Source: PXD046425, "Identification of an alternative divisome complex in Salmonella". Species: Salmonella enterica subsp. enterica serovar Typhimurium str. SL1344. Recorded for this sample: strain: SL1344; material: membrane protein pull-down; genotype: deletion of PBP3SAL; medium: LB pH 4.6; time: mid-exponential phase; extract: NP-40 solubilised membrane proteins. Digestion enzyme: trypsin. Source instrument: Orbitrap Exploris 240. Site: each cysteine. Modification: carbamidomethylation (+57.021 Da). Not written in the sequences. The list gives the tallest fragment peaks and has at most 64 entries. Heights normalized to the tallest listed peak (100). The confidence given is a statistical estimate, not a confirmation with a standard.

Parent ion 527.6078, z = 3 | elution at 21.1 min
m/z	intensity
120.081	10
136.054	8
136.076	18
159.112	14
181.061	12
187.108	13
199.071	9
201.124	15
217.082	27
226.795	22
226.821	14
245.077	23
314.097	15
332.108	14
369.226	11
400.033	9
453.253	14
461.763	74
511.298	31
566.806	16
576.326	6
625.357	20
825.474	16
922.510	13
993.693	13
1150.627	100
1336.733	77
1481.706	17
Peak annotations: y(3) +PPR 369.23, y(8) 825.47, y(9) +P 922.51, y(9)++ 461.76, y(10)++ +V 511.30, y(11) +E 1150.63, y(12)++ +V 625.36, y(13) +S 1336.73, b(2) +DE 245.08, b(3) +S 332.11, y(9)-NH3++ 453.25, y(11)-H2O++ 566.81, b(3)-H2O 314.10, a(2) 217.08, int. SV-CO 159.11, int. SV 187.11
Candidates, best first:
1) DESVEVPSVGGRPPR (near certain, 99%)
Calculated mass: 1579.7954 Da
Precursor mass error: +3.9 ppm
Intensity explained: 76%
Bonds covered: 7 of 14
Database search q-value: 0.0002
Observed mass: 1579.802 Da
Order taken from the database: D1-E2, S8-R12, P13-R15